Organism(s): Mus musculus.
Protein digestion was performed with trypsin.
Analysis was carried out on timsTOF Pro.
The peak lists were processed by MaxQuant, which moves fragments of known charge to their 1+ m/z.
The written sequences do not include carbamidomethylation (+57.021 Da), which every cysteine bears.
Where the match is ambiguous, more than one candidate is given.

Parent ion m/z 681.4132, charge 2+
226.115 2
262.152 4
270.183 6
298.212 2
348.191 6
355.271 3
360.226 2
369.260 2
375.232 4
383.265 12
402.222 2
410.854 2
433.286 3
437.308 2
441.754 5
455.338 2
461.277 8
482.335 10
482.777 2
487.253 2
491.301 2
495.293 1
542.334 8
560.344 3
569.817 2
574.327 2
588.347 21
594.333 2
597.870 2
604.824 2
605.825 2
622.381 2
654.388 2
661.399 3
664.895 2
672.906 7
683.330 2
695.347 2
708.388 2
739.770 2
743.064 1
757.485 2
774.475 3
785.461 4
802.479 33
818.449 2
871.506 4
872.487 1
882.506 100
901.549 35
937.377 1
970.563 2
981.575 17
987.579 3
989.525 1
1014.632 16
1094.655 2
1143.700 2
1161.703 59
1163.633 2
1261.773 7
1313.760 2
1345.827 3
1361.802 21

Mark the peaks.
262.152 = y2+ +SR, 375.232 = y3+ +L, 588.347 = y5+ +NV, 802.479 = y6+ +K(hib), 901.549 = y7+ +V, 1014.632 = y8+ +L, 1161.703 = y9+ +F, 348.191 = b3+ +TVF, 461.277 = b4+ +L, 560.344 = b5+ +V, 774.475 = b6+ +K(hib), 987.579 = b8+ +NV, 785.461 = y6-NH3+, 1143.700 = y9-H2O+, 622.381 = y10-NH3++, 542.334 = b5-H2O+, 970.563 = b8-NH3+, 672.906 = parent-NH3++, 360.226 = internal VFL

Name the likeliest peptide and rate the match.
{"TVFLVK(hib)NVLSR": 0.90}

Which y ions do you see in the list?
y2, y3, y5, y6, y7, y8 and y9.

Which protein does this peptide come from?
Glycogen debranching enzyme (Agl, F8VPN4), residues 1477 to 1487.

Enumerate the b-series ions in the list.
b3, b4, b5, b6 and b8.